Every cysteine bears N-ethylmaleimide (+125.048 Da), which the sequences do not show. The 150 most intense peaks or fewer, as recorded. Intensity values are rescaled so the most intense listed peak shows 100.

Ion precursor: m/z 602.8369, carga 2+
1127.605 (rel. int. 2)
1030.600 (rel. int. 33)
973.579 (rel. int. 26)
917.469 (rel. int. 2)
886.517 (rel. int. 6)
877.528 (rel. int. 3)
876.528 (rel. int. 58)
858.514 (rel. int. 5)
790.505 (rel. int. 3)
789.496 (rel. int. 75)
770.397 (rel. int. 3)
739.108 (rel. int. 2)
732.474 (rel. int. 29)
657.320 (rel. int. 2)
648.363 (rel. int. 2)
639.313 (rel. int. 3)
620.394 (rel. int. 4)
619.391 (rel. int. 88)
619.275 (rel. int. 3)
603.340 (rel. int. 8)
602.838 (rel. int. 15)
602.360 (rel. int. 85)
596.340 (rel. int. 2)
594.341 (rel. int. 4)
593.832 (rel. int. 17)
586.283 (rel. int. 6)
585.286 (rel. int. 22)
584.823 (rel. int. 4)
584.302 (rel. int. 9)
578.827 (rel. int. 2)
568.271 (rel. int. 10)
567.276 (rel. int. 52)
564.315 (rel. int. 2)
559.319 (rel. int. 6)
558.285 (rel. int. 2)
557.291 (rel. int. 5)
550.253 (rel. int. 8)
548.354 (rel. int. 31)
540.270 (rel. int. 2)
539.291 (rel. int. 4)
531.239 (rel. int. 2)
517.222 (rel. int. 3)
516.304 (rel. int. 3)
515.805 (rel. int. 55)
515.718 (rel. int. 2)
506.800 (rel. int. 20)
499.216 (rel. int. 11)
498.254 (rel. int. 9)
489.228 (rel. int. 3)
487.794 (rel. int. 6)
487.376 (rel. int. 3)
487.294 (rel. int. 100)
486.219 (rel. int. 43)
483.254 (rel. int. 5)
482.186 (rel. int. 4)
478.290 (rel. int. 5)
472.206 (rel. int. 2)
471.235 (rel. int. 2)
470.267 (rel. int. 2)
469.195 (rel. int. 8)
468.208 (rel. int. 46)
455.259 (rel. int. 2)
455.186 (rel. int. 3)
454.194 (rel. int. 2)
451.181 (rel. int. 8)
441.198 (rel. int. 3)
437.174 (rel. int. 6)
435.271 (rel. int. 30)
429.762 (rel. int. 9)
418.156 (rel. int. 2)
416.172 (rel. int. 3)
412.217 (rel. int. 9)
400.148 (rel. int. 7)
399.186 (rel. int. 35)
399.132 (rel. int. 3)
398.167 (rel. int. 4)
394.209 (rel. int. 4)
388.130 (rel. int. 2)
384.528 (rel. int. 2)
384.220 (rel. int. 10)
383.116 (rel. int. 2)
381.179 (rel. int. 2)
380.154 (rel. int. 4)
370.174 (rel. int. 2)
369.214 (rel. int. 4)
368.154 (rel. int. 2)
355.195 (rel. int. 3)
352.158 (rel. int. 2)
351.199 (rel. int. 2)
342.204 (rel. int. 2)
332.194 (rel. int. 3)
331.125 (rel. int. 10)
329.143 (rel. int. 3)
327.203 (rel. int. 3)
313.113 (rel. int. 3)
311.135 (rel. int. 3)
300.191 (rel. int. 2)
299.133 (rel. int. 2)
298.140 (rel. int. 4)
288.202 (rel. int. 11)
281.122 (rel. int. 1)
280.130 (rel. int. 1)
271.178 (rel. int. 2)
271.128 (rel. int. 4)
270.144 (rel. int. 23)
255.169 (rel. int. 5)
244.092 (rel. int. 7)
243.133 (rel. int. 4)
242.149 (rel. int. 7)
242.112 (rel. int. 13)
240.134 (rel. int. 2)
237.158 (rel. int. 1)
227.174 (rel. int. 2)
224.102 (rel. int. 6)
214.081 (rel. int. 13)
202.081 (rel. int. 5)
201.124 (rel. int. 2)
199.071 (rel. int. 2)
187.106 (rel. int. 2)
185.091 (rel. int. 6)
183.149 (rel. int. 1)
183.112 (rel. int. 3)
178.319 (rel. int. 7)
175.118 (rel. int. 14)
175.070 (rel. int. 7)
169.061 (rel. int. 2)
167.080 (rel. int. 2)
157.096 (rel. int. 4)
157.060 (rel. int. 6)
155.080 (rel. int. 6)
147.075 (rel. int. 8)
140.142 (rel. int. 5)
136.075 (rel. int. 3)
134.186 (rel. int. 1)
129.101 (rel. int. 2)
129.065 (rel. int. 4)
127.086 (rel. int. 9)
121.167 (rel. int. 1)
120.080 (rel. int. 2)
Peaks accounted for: 120.080 imm(F), 127.086 GP-CO internal, 147.075 a2, 155.080 GP internal, 157.060 b2-H2O, 157.096 PS-CO internal, 167.080 PS-H2O internal, 175.070 b2, 175.118 y1, 185.091 PS internal, 214.081 b3-H2O, 224.102 SGP-H2O internal, 242.112 SGP internal, 242.149 GLA internal, 271.178 y2-NH3, 288.202 y2, 299.133 GPSG internal, 311.135 b4-H2O, 329.143 b4, 332.194 ALF internal, 355.195 PSGL internal, 398.167 b5-H2O, 416.172 b5, 429.762 y8-H2O++, 435.271 y3, 455.186 b6-H2O, 478.290 y9-H2O++, 487.294 y9++, 487.794 y9++ isotope, 506.800 y10-H2O++, 515.805 y10++, 516.304 y10++ isotope, 548.354 y4, 558.285 a7, 559.319 y11++, 568.271 b7-H2O, 586.283 b7, 593.832 parent-H2O++, 602.838 parent++, 603.340 parent++ isotope, 619.391 y5, 620.394 y5 isotope, 639.313 b8-H2O, 657.320 b8, 732.474 y6, 770.397 b9, 789.496 y7, 790.505 y7 isotope, 858.514 y8-H2O, 876.528 y8, 877.528 y8 isotope, 917.469 b10, 973.579 y9, 1030.600 y10
Peptide: SSGPSGLALFLR - 99%
Theoretical neutral mass: 1203.6612 Da | Observed mass: 1203.659 Da | Order not shown by the fragments: none

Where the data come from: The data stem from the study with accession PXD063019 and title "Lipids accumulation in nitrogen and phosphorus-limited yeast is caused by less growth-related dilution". Species in the dataset: Yarrowia lipolytica and Rhodotorula toruloides. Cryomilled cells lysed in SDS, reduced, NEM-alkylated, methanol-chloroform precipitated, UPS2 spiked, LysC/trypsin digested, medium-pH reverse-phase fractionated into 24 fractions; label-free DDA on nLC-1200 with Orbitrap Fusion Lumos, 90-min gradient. Sample conditions: strain: IFO0880; material: cells; method: label-free data-dependent acquisition, Orbitrap Fusion Lumos. Protease for the digest: trypsin. Tandem mass spectra were obtained by HCD.